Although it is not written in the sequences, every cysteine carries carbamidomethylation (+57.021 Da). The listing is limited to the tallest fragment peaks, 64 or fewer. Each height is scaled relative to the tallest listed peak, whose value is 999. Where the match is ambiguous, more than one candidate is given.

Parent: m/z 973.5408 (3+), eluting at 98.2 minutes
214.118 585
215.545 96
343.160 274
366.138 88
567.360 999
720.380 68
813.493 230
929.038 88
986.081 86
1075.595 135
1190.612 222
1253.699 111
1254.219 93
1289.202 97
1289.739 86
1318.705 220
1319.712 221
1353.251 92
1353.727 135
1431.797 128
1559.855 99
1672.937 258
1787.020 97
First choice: NVEATSYALLALLQLKDFDFVPPVVR
Assignment confidence: probable, 90%
Modifications: none; Monoisotopic mass: 2917.5953 Da; Precursor mass error: +1.8 ppm; Matched intensity: 79%; Bond coverage: 11 of 25; Precursor neutral mass: 2917.601 Da; Residues the ladder does not order: N1-V2, A4-L10, A11-L12, F18-D19, F20-V21, P22-R26
Marked peaks: b2 214.118 | b3 343.160 | y5 567.360 | y7 813.493 | y16²⁺ 929.038 | y9 1075.595 | y10 1190.612 | y11 1318.705 | y11 M+1 1319.712 | y24²⁺ 1353.251 | y12 1431.797 | y13 1559.855 | y14 1672.937

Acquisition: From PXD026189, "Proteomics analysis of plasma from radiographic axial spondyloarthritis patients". The biological source of the sample is Homo sapiens. The sample: material: depleted plasma; time: baseline; treatment: none (pre-treatment); clinical group: axial spondyloarthritis, non-responder. Proteolysis: trypsin. Acquired on Q Exactive HF.